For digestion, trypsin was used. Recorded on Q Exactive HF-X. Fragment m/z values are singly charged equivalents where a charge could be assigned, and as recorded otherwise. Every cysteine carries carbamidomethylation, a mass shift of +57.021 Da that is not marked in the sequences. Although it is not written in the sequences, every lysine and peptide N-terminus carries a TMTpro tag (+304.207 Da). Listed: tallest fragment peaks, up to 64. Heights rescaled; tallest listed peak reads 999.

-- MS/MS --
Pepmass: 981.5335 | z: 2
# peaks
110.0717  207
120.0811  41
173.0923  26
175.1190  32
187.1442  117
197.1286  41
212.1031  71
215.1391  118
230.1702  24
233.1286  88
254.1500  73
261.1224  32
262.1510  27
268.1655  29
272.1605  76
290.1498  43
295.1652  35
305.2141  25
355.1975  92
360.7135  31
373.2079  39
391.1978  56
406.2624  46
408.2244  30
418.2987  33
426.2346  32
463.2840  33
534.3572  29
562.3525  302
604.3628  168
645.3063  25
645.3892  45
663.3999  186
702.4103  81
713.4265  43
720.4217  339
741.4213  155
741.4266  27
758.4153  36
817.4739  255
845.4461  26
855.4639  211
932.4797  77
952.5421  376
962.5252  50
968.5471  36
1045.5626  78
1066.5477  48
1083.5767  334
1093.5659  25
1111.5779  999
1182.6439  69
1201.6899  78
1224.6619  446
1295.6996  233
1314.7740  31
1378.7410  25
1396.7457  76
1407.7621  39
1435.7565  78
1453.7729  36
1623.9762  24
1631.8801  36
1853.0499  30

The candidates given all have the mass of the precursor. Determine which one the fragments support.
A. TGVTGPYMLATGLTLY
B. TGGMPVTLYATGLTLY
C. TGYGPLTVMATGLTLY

It's A: TGVTGPYMLATGLTLY. Counting the matched b and y ions gives 12 for A, 7 for B and 8 for C.

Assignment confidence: confident, 99%
Assigned peaks: 295.1652 is y2, 406.2624 is b1, 463.2840 is b2, 562.3525 is b3, 663.3999 is b4, 720.4217 is b5, 817.4739 is b6, 1111.5779 is b8, 1224.6619 is b9, 1295.6996 is b10, 1396.7457 is b11, 1453.7729 is b12, 645.3892 is b4-H2O, 702.4103 is b5-H2O, 962.5252 is b7-H2O, 1093.5659 is b8-H2O, 1378.7410 is b11-H2O, 1435.7565 is b12-H2O, 534.3572 is a3, 1083.5767 is a8, 173.0923 is internal-AT, 187.1442 is internal-LT-CO, 197.1286 is internal-LT-H2O, 215.1391 is internal-LT, 233.1286 is internal-PY-CO, 254.1500 is internal-TGL-H2O, 261.1224 is internal-PY, 272.1605 is internal-TGL, 355.1975 is internal-VTGP, 373.2079 is internal-TGLT, 305.2141 is intact tag